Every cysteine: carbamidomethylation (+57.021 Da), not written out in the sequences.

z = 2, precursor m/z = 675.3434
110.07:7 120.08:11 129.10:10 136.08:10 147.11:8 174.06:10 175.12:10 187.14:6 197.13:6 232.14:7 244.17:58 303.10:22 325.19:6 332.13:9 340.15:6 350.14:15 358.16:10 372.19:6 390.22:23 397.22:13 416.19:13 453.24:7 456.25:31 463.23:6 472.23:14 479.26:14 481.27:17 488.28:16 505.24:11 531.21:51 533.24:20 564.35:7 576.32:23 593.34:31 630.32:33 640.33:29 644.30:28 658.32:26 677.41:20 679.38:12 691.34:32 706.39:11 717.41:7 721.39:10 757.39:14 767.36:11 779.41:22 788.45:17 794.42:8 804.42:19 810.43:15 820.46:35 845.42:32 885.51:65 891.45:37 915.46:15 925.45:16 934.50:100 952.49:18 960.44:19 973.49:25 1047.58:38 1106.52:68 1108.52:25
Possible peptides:
- (ac)-MEIDLLHPDPK [high, 99%]
PTMs: acetylation on the N-terminus
Formula: C60H96N14O19S
Explained intensity: 41%
Bonds covered: 9 of 10
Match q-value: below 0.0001
Residues the ladder does not order: P8-D9
Marked peaks: [(110.07, "Imm-H"), (129.10, "y1-H2O"), (147.11, "y1"), (174.06, "b1"), (244.17, "y2"), (303.10, "b2"), (340.15, "internal-EID-H2O"), (350.14, "internal-HPD"), (358.16, "internal-EID"), (416.19, "b3"), (456.25, "y4"), (463.23, "internal-LHPD"), (479.26, "internal-DLLH"), (531.21, "b4"), (644.30, "b5"), (706.39, "y6"), (757.39, "b6"), (934.50, "y8"), (973.49, "b8-H2O"), (1047.58, "y9"), (1106.52, "b9")]

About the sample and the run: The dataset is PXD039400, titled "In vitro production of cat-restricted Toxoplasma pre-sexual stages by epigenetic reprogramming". The study's record names Homo sapiens and Toxoplasma gondii RH. The digestion used trypsin. These spectra were measured on Q Exactive HF.